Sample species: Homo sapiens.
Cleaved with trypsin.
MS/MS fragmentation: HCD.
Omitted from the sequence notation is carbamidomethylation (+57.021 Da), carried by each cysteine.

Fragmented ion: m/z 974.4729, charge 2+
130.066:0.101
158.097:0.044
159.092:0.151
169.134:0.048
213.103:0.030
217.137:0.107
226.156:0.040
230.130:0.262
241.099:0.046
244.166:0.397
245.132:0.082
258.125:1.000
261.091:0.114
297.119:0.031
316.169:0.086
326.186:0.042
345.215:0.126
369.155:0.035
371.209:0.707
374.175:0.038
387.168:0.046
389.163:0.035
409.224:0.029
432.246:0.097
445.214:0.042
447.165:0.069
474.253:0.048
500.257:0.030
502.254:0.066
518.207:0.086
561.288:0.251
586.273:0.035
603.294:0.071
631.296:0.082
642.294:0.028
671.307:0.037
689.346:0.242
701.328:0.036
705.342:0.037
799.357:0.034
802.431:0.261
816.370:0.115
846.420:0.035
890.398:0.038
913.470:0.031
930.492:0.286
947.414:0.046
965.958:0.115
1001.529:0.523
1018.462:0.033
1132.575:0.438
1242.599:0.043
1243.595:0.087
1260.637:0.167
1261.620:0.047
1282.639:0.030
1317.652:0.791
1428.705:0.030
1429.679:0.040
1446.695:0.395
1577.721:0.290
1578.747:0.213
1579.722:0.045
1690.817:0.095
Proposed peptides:
1. WALMEGQMAQLQESTPK (very strong, 99%)
Molecular formula: C84H134N22O27S2
Precursor mass error: +4.2 ppm
Intensity explained: 85%
Cleavages seen: 14 of 16
Source protein: Protein FAM234B (FAM234B, A2RU67)
Protein positions: 584-600
Taxon: Homo sapiens
Neutral mass: 1946.931 Da
Peak labels:
130.066:0.101 <?>
158.097:0.044 <?>
159.092:0.151 <imm. W>
169.134:0.048 <?>
213.103:0.030 <?>
217.137:0.107 <int. LM-CO>
226.156:0.040 <y2-H2O>
230.130:0.262 <a2>
241.099:0.046 <?>
244.166:0.397 <y2>
245.132:0.082 <int. LM>
258.125:1.000 <b2>
261.091:0.114 <int. ME>
297.119:0.031 <?>
316.169:0.086 <int. ALM>
326.186:0.042 <?>
345.215:0.126 <y3>
369.155:0.035 <?>
371.209:0.707 <b3>
374.175:0.038 <int. LME>
387.168:0.046 <?>
389.163:0.035 <?>
409.224:0.029 <?>
432.246:0.097 <y4>
445.214:0.042 <int. ALME>
447.165:0.069 <?>
474.253:0.048 <a4>
500.257:0.030 <?>
502.254:0.066 <b4>
518.207:0.086 <?>
561.288:0.251 <y5>
586.273:0.035 <?>
603.294:0.071 <a5>
631.296:0.082 <b5>
642.294:0.028 <?>
671.307:0.037 <?>
689.346:0.242 <y6>
701.328:0.036 <?>
705.342:0.037 <?>
799.357:0.034 <b7-NH3>
802.431:0.261 <y7>
816.370:0.115 <b7>
846.420:0.035 <?>
890.398:0.038 <?>
913.470:0.031 <y8-NH3>
930.492:0.286 <y8>
947.414:0.046 <b8>
965.958:0.115 <p-NH3++>
1001.529:0.523 <y9>
1018.462:0.033 <b9>
1132.575:0.438 <y10>
1242.599:0.043 <?>
1243.595:0.087 <y11-NH3>
1260.637:0.167 <y11>
1261.620:0.047 <?>
1282.639:0.030 <?>
1317.652:0.791 <y12>
1428.705:0.030 <?>
1429.679:0.040 <y13-NH3>
1446.695:0.395 <y13>
1577.721:0.290 <y14>
1578.747:0.213 <?>
1579.722:0.045 <?>
1690.817:0.095 <y15>